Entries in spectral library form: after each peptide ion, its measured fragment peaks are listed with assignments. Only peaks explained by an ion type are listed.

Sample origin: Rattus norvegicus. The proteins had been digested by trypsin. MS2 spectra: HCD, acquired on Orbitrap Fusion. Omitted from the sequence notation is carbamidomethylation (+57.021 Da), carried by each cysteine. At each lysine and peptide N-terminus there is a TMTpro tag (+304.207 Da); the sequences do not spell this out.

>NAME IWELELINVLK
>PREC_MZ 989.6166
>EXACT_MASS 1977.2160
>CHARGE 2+
mz,rel. int.,ion
305.214,57,tag ion
390.303,66,a1
418.298,100,b1
429.213,9,WEL internal
451.320,81,y1
564.403,25,y2
604.375,10,b2
663.470,10,y3
733.419,38,b3
777.514,22,y4
846.505,16,b4
975.547,43,b5
1088.630,23,b6
$$$$
Conf.: firm

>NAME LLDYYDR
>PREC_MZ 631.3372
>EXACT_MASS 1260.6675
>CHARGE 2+
mz,rel. int.,ion
136.076,30,imm. Y
157.108,4,y1-H2O
158.092,18,y1-NH3
175.119,100,y1
273.119,9,y2-NH3
290.146,3,y2
305.214,26,tag ion
390.303,12,a1
392.181,3,LDY internal
418.298,31,b1
436.182,5,y3-NH3
442.159,3,DYY internal
453.209,3,y3
531.383,6,b2
599.247,5,y4-NH3
616.272,86,y4
646.409,35,b3
731.299,4,y5
781.476,3,a4
809.471,10,b4
844.383,4,y6
$$$$
Conf.: good

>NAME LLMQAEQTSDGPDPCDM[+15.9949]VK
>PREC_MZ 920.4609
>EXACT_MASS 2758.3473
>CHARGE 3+
mz,rel. int.,ion
270.108,12,DGP internal
305.214,32,tag ion
311.135,3,QAE-H2O internal
329.145,5,QAE internal
373.117,17,DPC internal
385.135,4,DGPD internal
390.303,19,a1
418.298,73,b1
434.293,3,y1-NH3
451.319,63,y1
503.387,8,a2
531.382,100,b2
550.388,37,y2
633.425,13,y3-CH4SO
662.423,57,b3
748.452,22,y4-CH4SO
762.485,8,a4
790.481,56,b4
833.521,4,a5
861.518,27,b5
908.480,6,y5-CH4SO
990.561,28,b6
1005.535,44,y6-CH4SO
1118.618,12,b7
1274.630,5,y9-CH4SO
1421.718,5,b10
$$$$
Conf.: good

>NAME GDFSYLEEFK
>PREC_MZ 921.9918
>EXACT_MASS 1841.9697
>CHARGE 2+
mz,rel. int.,ion
120.081,31,imm. F
136.076,15,imm. Y
305.214,93,tag ion
362.235,24,b1
451.320,100,y1
477.262,66,b2
596.334,15,a3
598.387,43,y2
624.331,21,b3
683.367,9,a4
693.348,9,b4-H2O
711.362,35,b4
727.429,23,y3
846.431,22,a5
856.480,17,y4
874.423,28,b5
969.555,11,y5
987.509,23,b6
1116.551,11,b7
1117.553,15,b7+i
$$$$
Conf.: firm

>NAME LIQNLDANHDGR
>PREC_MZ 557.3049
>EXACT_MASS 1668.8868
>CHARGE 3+
mz,rel. int.,ion
158.092,12,y1-NH3
175.119,38,y1
215.114,5,y2-NH3
232.140,51,y2
242.617,3,y4^2
305.214,34,tag ion
347.167,9,y3
390.303,26,a1
418.298,100,b1
484.226,5,y4
503.388,7,a2
531.383,48,b2
581.242,3,y5-NH3
598.268,9,y5
652.279,6,y6-NH3
659.440,14,b3
669.306,20,y6
767.307,4,y7-NH3
773.484,15,b4
784.333,20,y7
897.414,5,y8
$$$$
Conf.: firm

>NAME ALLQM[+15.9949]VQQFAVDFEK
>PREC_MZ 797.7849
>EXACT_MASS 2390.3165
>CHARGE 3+
mz,rel. int.,ion
120.081,13,imm. F
286.139,3,AVD internal
305.214,18,tag ion
347.171,5,QFA internal
348.256,9,a1
376.251,53,b1
404.192,3,QQF internal
451.319,68,y1
461.340,7,a2
489.335,100,b2
562.352,10,y2-H2O
574.424,8,a3
580.362,30,y2
602.419,79,b3
702.483,5,a4
727.430,48,y3
730.477,53,b4
813.515,3,b5-CH4SO
824.446,3,y4-H2O
842.457,38,y4
912.583,4,b6-CH4SO
941.526,17,y5
1012.563,13,y6
1040.641,6,b7-CH4SO
1159.631,8,y7
1270.664,5,y8-NH3
1287.690,3,y8
$$$$
Conf.: good